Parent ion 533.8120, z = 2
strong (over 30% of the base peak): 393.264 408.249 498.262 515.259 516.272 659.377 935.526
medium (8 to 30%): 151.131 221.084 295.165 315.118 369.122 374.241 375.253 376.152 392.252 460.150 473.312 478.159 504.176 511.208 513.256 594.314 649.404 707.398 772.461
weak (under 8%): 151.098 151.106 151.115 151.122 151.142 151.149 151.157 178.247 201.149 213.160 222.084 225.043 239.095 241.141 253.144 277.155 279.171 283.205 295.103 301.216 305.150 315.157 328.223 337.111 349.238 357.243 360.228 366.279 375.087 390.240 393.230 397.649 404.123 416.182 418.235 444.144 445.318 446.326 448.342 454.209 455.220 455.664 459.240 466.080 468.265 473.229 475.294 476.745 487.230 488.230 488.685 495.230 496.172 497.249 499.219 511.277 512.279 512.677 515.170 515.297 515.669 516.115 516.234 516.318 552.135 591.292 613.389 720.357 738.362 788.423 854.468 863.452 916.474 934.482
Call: VLFLGELYL 0.95
Monoisotopic mass: 1065.6110 Da; Bond coverage: 6 of 8; Protein match: Polyadenylate-binding protein-interacting protein 1 (PAIP1, Q9H074); Protein positions: 271-279; Species: Homo sapiens; Precursor neutral mass: 1065.609 Da
Fragment assignments:
  213.160 b2
  277.155 y2-H2O
  295.165 y2
  360.228 b3
  374.241 internal LFL
  390.240 y3-H2O
  408.249 y3
  445.318 a4
  473.312 b4
  594.314 y5
  659.377 b6
  707.398 y6
  772.461 b7
  854.468 y7
  935.526 b8

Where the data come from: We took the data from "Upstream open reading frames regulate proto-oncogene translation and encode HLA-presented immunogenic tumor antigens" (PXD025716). organism=Homo sapiens. The sample: material: CD34-enriched hematopoietic progenitor cells from mobilized blood; clinical group: benign (no hematological malignancy); extract: HLA class I peptides (W6/32 immunoaffinity); method: nano-LC-MS/MS, Orbitrap Fusion Lumos, CID, positive. The analysis was done without digesting the sample with a protease. Ions fragmented via CID.